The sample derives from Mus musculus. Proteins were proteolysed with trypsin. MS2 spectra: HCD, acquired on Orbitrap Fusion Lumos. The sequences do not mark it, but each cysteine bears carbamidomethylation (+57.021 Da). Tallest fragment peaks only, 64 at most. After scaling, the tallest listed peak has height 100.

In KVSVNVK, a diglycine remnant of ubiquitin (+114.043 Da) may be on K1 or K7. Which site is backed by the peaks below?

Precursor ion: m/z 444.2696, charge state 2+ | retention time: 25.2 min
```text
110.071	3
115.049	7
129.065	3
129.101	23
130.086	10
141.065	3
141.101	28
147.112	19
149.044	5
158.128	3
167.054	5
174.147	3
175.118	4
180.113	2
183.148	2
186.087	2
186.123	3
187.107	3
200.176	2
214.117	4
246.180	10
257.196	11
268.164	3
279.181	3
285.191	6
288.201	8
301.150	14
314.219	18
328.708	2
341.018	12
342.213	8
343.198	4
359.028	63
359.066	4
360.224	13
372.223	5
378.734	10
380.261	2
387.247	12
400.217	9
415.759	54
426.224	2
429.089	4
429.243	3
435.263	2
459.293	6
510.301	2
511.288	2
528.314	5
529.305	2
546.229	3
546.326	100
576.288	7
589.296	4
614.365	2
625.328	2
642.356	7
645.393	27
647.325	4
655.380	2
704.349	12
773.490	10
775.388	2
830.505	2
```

Looking at y1+ at 147.112, y5+ at 546.326 and y6+ at 645.393, the match is with K1, not with K7. The location is K1: K(gg)VSVNVK.

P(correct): 99%
Ion assignments:
m/z 546.326: y5+
m/z 645.393: y6+
m/z 129.101: y1-H2O+
m/z 147.112: y1+
m/z 314.219: a2+
m/z 301.150: int(SVN)
m/z 360.224: y3+
m/z 246.180: y2+
m/z 130.086: y1-NH3+
m/z 400.217: int(VSVN)
m/z 342.213: b2+
m/z 642.356: b5+
m/z 459.293: y4+
m/z 528.314: b4+
m/z 343.198: y3-NH3+
m/z 429.243: b3+
m/z 625.328: b5-NH3+
m/z 435.263: precursor-H2O++
m/z 510.301: b4-H2O+
m/z 614.365: a5+
m/z 511.288: b4-NH3+